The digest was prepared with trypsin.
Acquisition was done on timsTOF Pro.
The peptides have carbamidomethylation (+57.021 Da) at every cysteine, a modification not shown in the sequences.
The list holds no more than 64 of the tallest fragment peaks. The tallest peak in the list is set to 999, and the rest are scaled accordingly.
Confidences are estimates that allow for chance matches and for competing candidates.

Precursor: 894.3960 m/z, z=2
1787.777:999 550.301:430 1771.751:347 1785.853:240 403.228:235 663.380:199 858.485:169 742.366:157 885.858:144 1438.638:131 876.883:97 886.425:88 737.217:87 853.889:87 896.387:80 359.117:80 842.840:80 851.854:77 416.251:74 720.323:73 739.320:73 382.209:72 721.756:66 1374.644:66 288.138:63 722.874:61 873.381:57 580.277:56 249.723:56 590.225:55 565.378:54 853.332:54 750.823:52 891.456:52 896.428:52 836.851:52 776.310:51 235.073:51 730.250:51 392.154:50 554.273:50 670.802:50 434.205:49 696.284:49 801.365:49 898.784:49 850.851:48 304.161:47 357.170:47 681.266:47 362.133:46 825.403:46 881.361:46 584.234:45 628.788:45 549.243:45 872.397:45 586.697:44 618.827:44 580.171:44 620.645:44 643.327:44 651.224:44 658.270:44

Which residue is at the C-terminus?
R = arginine.

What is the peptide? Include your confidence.
WYGNM(ox)DNNNIFVER, 0.99

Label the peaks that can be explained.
{"1787.777": "parent+", "550.301": "y(4)+", "403.228": "y(3)+", "663.380": "y(5)+", "1438.638": "y(12)+", "1374.644": "y(12)-CH4SO+", "891.456": "y(7)+", "801.365": "y(13)++", "304.161": "y(2)+", "651.224": "b(5)-NH3+"}

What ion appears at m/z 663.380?
Peak at m/z 663.380, assigned y(5)+: the last 5 residues (IFVER), charge 1+.

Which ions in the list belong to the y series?
y2, y3, y4, y5, y7, y12 and y13.